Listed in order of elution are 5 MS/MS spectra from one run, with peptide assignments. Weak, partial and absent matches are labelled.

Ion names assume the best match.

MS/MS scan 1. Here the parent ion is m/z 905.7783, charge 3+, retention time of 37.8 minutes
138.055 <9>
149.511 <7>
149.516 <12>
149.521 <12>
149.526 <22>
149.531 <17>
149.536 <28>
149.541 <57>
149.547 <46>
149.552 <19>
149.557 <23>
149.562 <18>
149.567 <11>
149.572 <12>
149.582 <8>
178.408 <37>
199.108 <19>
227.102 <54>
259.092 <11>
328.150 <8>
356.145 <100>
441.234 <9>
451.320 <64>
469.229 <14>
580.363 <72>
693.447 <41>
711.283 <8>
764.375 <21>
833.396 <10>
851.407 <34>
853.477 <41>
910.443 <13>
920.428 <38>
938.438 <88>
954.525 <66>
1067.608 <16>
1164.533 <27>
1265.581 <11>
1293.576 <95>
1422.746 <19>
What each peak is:
451.320,y1+
580.363,y2+
693.447,y3+
853.477,y4+
954.525,y5+
1067.608,y6+
1422.746,y9+
764.375,b5+
851.407,b6+
938.438,b7+
1164.533,b9+
1293.576,b10+
833.396,b6-H2O+
920.428,b7-H2O+
910.443,a7+
1265.581,a10+
199.108,int(PE-CO)
227.102,int(PE)
259.092,int(EE)
356.145,int(PEE)
469.229,int(PEEI)
711.283,int(PEEPEE)
Proposed sequence: [TMTpro]-GES[Formyl]SASSPEEPEEITC[Carbamidomethyl]LEK[TMTpro] (45%); alternatively [TMTpro]-GESS[Formyl]ASSPEEPEEITC[Carbamidomethyl]LEK[TMTpro] (40%)
Positional isomers that this scan does not fully resolve.
Measured neutral mass: 2714.313 Da

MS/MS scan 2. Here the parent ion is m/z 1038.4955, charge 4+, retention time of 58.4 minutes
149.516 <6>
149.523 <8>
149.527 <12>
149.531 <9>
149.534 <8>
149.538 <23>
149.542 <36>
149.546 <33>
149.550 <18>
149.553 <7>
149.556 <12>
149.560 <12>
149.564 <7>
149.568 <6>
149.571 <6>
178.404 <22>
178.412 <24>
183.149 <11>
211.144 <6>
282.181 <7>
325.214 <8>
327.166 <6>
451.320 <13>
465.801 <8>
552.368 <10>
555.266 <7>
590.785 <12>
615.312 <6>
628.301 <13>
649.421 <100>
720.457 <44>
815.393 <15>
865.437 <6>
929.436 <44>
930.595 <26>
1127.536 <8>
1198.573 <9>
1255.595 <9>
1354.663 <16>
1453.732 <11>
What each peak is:
451.320,y1+
552.368,y2+
649.421,y3+
325.214,y3++
720.457,y4+
930.595,y6+
465.801,y6++
615.312,b2+
815.393,b4+
929.436,b5+
1127.536,b7+
1198.573,b8+
1255.595,b9+
1354.663,b10+
1453.732,b11+
865.437,b5-CH4SO+
183.149,int(PI-CO)
211.144,int(PI)
282.181,int(PIA)
327.166,int(PTAG)
Proposed sequence: [TMTpro]-YM[Oxidation]AENPTAGVVQEEEEDNLEYDSDGNPIAPTK[TMTpro] picked at isotope +1 (85%)
Monoisotopic mass: 4148.9505 Da
Bonds covered: 13 of 31
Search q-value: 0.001
Measured neutral mass: 4149.953 Da (M+1 peak)

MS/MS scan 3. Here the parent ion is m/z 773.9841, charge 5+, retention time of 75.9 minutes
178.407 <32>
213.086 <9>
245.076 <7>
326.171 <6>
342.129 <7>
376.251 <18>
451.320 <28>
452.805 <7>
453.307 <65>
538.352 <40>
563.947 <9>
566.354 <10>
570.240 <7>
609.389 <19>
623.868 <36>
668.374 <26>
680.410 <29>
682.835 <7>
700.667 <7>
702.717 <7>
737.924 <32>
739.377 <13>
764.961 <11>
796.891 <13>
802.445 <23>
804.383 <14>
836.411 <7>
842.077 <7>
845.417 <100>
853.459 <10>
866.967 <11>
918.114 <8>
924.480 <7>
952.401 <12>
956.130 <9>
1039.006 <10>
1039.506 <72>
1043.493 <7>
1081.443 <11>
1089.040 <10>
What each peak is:
451.320,y1+
538.352,y2+
609.389,y3+
853.459,y5+
682.835,y9++
739.377,y10++
796.891,y11++
845.417,y12++
376.251,b1+
453.307,b3++
566.354,b5++
623.868,b6++
680.410,b7++
737.924,b8++
802.445,b9++
866.967,b10++
924.480,b11++
1039.506,b13++
1089.040,b14++
836.411,y12-H2O++
213.086,int(PD)
245.076,int(ED)
326.171,int(PDL)
342.129,int(PED)
570.240,int(PEDID)
Proposed sequence: [TMTpro]-APK[TMTpro]PEDIDEEDDDVPDLVENFDEASK[TMTpro] with a sodium ion in place of a proton (+21.982 Da); the site is not settled (90%)
Measured neutral mass: 3864.884 Da

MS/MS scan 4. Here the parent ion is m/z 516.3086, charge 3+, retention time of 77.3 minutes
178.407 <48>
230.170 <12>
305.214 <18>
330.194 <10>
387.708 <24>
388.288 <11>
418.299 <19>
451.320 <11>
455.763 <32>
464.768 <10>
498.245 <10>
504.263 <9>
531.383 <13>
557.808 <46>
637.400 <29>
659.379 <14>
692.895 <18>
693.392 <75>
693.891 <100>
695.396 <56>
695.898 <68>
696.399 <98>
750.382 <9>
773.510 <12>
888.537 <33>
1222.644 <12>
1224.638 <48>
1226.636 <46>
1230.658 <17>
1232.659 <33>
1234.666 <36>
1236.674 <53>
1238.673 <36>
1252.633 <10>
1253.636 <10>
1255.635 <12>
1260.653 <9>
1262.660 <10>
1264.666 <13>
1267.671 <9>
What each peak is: no ion series assigned
Proposed sequence: no reliable match
Measured neutral mass: 1545.904 Da

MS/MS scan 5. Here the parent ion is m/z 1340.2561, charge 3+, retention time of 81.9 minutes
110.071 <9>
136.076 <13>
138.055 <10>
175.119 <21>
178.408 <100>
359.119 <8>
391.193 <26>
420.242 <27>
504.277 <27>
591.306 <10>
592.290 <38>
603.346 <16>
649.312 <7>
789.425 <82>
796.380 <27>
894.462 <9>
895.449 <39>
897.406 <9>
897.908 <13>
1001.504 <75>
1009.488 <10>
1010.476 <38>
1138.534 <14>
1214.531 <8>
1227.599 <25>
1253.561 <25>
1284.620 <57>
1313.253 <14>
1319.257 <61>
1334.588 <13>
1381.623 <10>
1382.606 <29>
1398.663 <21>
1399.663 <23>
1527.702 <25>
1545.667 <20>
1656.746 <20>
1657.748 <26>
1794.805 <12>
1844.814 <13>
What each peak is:
175.119,y1+
391.193,y3+
504.277,y4+
603.346,y5+
789.425,y6+
1001.504,y8+
1227.599,y10+
1284.620,y11+
1398.663,y12+
1527.702,y13+
1656.746,y14+
897.406,y15++
420.242,b1+
592.290,b3+
649.312,b4+
796.380,b5+
895.449,b6+
1010.476,b7+
1138.534,b8+
1253.561,b9+
1382.606,b10+
1545.667,b11+
1844.814,b14+
1334.588,p-NH3+++
359.119,int(DQD)
110.071,imm. H
136.076,imm. Y
897.908,y15++ isotope
1399.663,y12+ isotope
1657.748,y14+ isotope
Proposed sequence: [TMTpro]-N[Deamidated]GDGFVDQDEYIADM[Oxidation]FSHEENGPEPDWVLSER (99%)
Monoisotopic mass: 4017.7448 Da
Precursor error: +0.4 ppm
Bonds covered: 23 of 31
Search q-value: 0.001
Measured neutral mass: 4017.746 Da

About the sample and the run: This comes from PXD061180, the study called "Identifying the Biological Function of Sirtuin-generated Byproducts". In terms of species, the sample is from Homo sapiens. The study asks whether O-acetyl-ADP-ribose, a byproduct of sirtuin deacetylation, and related metabolites bind proteins. HCT116 cell lysates were treated with water or each metabolite, heated over a temperature gradient, and the soluble proteome was quantified in one TMTpro multiplex using a proteome integral solubility (PISA) assay. The runs are basic reversed-phase fractions of that single multiplex. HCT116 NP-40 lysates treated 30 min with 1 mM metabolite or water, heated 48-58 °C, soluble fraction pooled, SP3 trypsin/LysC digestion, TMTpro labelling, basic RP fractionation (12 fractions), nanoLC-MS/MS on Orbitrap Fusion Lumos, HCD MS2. Experimental condition: strain: HCT116; material: cell lysate; extract: soluble fraction after 48-58 °C heat gradient; multiplexed treatments: water control, O-acetyl-ADP-ribose, ADP-ribose, nicotinamide, NAD, AMP (1 mM each). Proteins were subjected to digestion with trypsin. The peptide ions were fragmented by HCD; the mass spectrometer was Orbitrap Fusion Lumos.